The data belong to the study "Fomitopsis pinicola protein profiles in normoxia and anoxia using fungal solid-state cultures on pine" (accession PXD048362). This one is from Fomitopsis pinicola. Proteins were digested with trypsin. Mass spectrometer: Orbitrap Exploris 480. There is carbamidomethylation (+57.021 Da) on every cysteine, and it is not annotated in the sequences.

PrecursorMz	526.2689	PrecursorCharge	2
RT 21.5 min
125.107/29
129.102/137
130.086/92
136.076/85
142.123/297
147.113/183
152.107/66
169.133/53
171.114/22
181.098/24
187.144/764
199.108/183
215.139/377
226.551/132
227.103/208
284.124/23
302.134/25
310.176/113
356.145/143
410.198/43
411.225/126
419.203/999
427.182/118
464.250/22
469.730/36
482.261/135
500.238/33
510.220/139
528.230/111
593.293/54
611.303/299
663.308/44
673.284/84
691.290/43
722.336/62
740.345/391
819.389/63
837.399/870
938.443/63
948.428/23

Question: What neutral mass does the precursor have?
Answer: The value is 1050.523 Da, the product of (m/z − 1.00728) and 2.

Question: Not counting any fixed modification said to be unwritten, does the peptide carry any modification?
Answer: Nope.

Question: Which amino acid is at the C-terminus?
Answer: Lysine, i.e. K.

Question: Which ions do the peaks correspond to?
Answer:
- y(1) +K, 147.113
- y(2) +Y, 310.176
- y(3) +T, 411.225
- y(4) +A, 482.261
- y(5) +E, 611.303
- y(6) +E, 740.345
- y(7) +P, 837.399
- y(7)++, 419.203
- y(8) +T, 938.443
- y(8)++, 469.730
- b(2) +IT, 215.139
- y(1)-H2O, 129.102
- y(1)-NH3, 130.086
- y(4)-H2O, 464.250
- y(5)-H2O, 593.293
- y(6)-H2O, 722.336
- y(7)-H2O, 819.389
- y(7)-H2O++, 410.198
- a(2), 187.144
- int(TP-CO), 171.114
- int(TP-H2O), 181.098
- int(TP), 199.108
- int(PE), 227.103
- int(EAT-H2O), 284.124
- int(EAT), 302.134
- int(PEE), 356.145
- int(PEEA), 427.182
- int(PEEAT), 528.230
- int(PEEATY), 691.290
- imm(Y), 136.076

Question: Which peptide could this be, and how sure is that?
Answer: ITPEEATYK
Probability: 99%
Other possibilities: none

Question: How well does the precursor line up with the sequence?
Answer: Calculation gives m/z 526.2689, hence an error of -0.1 ppm.